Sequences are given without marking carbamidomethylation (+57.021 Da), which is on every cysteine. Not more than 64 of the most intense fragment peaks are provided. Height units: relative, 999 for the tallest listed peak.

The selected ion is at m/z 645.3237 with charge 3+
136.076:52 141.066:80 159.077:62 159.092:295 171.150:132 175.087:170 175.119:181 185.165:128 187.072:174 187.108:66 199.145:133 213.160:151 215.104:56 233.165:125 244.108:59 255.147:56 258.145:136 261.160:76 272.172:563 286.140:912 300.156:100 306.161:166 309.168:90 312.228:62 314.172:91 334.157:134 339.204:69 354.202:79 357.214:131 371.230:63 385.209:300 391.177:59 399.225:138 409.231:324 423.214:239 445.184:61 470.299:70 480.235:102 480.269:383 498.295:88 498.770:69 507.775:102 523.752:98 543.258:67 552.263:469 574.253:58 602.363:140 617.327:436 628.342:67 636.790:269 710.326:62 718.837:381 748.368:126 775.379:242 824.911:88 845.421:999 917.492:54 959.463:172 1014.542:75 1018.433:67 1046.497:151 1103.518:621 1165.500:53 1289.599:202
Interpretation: ADVVLFWGSNPMHAHPR - 99%
Modified residues: none | Theoretical neutral mass: 1932.9417 Da | Precursor error: +3.9 ppm | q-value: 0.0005 | Source protein: Tungsten-containing formylmethanofuran dehydrogenase 2 subunit B (fwdB, Q6LWL8) | Protein positions: 145-161
Fragment ions: 159.077 [a2], 159.092 [imm W], 171.150 [int VV-CO], 175.119 [y1], 185.165 [int VL-CO], 187.072 [b2], 187.108 [int DV-CO], 199.145 [int VV], 213.160 [int VL], 215.104 [int DV], 233.165 [int LF-CO], 244.108 [int WG], 255.147 [y2-NH3], 258.145 [a3], 261.160 [int LF], 272.172 [y2], 286.140 [b3], 306.161 [int FW-CO], 309.168 [y5 2+], 312.228 [int VVL], 314.172 [int DVV], 334.157 [int FW], 357.214 [a4], 385.209 [b4], 391.177 [int FWG], 409.231 [y3], 423.214 [y7 2+], 445.184 [int WGSN], 470.299 [a5], 480.235 [y8 2+], 480.269 [y4], 498.295 [b5], 523.752 [y9 2+], 543.258 [y10-H2O 2+], 552.263 [y10 2+], 574.253 [int PMHAH], 617.327 [y5], 636.790 [y11-NH3 2+], 710.326 [y12-NH3 2+], 718.837 [y12 2+], 748.368 [y6], 775.379 [y13 2+], 824.911 [y14 2+], 845.421 [y7], 959.463 [y8], 1046.497 [y9], 1103.518 [y10], 1289.599 [y11]

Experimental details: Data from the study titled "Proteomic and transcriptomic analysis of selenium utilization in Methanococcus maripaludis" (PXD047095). Sample organism: Methanococcus maripaludis. The sample: strain: JJ (DSM 2067); genome: CP026606; material: cells; medium: McSe medium. Protease used: trypsin. Instrument: Q Exactive; fragmentation: HCD.